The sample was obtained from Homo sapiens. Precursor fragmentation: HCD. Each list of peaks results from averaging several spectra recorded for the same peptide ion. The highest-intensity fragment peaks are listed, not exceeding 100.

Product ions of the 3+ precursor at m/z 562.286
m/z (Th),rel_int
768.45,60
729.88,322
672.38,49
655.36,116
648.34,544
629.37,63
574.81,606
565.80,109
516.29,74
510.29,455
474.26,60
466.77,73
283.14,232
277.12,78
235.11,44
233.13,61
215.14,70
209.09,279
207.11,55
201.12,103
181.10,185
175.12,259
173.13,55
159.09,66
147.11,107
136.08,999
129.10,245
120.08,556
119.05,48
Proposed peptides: {"EPYFESFINNLRR": 0.99}
Intensity explained: 76%; Protein: Keratin, type II cytoskeletal 1 (KRT1, P04264); Protein positions: 228-240; Species: Homo sapiens
Interpreted peaks: 120.08 = imm F, 136.08 = imm Y, 175.12 = y1, 207.11 = internal-SF-28, 209.09 = b2-18, 235.11 = internal-SF, 277.12 = internal-FE, 466.77 = y7^2, 510.29 = y8^2, 565.80 = y9-18^2, 574.81 = y9^2, 648.34 = y10^2, 655.36 = y5-17, 729.88 = y11^2, 768.45 = y6-17